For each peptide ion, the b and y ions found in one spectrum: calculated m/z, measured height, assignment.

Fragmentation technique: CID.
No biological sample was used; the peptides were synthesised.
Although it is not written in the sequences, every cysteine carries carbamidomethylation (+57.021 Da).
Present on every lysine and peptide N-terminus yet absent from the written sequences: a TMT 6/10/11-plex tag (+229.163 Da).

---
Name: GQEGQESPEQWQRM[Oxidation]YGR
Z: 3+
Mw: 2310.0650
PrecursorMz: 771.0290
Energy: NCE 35
mz_values: [544.29, 570.77, 727.34, 729.37, 858.42, 884.40, 885.42, 945.45, 1068.98, 1171.54]
intensity_values: [33, 67, 100, 33, 100, 33, 33, 33, 33, 33]
ion: ["b3", "y8(2+)", "y11(2+)", "b5", "b6", "y14(2+)", "b13(2+)", "b7", "b16(2+)", "b9"]

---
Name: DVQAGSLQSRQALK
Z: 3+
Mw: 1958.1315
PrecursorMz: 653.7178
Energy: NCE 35
mz_values: [345.20, 376.28, 422.78, 444.27, 466.30, 489.36, 530.33, 560.40, 572.32, 586.87, 630.39, 636.35, 643.36, 658.90, 688.46, 694.41, 700.38, 735.90, 758.44, 787.41, 792.44, 807.98, 844.56, 900.50, 1028.56, 1115.59]
intensity_values: [40, 45, 5, 12, 10, 27, 10, 27, 30, 12, 12, 65, 25, 8, 30, 30, 22, 20, 50, 30, 20, 100, 5, 62, 8, 5]
ion: ["b1", "y1", "y5(2+)", "b2", "y6(2+)", "y2", "y7(2+)", "y3", "b3", "y8(2+)", "y9(2+)", "b10(2+)", "b4", "y10(2+)", "y4", "y11(2+)", "b5", "b12(2+)", "y12(2+)", "b6", "b13(2+)", "y13(2+)", "y5", "b7", "b8", "b9"]

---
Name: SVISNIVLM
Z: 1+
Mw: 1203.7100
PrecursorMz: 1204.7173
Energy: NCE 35
mz_values: [416.27, 529.35, 616.39, 676.37, 730.43, 789.45, 843.51, 942.58, 1055.67]
intensity_values: [23, 45, 15, 7, 64, 2, 98, 100, 44]
ion: ["b2", "b3", "b4", "y6", "b5", "y7", "b6", "b7", "b8"]

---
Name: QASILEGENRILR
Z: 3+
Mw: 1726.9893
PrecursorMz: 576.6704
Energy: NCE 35
mz_values: [175.12, 288.20, 336.22, 358.23, 401.29, 429.27, 493.77, 516.30, 550.31, 557.39, 606.86, 629.38, 650.37, 664.36, 671.43, 685.89, 720.90, 742.47, 777.45, 800.47, 857.50, 871.51, 928.53, 1057.57]
intensity_values: [8, 4, 52, 7, 8, 100, 3, 13, 4, 2, 2, 30, 8, 12, 1, 20, 31, 16, 40, 1, 2, 29, 2, 12]
ion: ["y1", "y2", "y5(2+)", "b1", "y3", "b2", "y8(2+)", "b3", "y9(2+)", "y4", "y10(2+)", "b4", "y11(2+)", "b10(2+)", "y5", "y12(2+)", "b11(2+)", "b5", "b12(2+)", "y6", "y7", "b6", "b7", "b8"]

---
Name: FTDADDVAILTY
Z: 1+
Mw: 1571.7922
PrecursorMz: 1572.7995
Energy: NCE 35
mz_values: [478.29, 593.31, 664.35, 779.38, 894.40, 993.47, 1064.51, 1177.59, 1290.68, 1391.73]
intensity_values: [1, 18, 3, 27, 62, 41, 78, 100, 73, 26]
ion: ["b2", "b3", "b4", "b5", "b6", "b7", "b8", "b9", "b10", "b11"]

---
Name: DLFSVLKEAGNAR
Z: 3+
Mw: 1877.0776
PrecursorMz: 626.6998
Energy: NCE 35
mz_values: [246.16, 309.15, 345.20, 360.20, 417.22, 458.28, 488.26, 544.32, 593.86, 605.35, 617.30, 631.40, 637.37, 692.38, 695.92, 710.91, 731.44, 759.95, 767.45, 791.45, 816.97, 852.49, 904.53, 974.56]
intensity_values: [2, 2, 26, 4, 8, 17, 60, 15, 8, 62, 40, 15, 17, 13, 100, 34, 30, 11, 74, 13, 45, 53, 8, 2]
ion: ["y2", "y6(2+)", "b1", "y3", "y4", "b2", "y5", "y8(2+)", "y9(2+)", "b3", "y6", "b7(2+)", "y10(2+)", "b4", "b8(2+)", "y11(2+)", "b9(2+)", "b10(2+)", "y12(2+)", "b5", "b11(2+)", "b12(2+)", "b6", "y7"]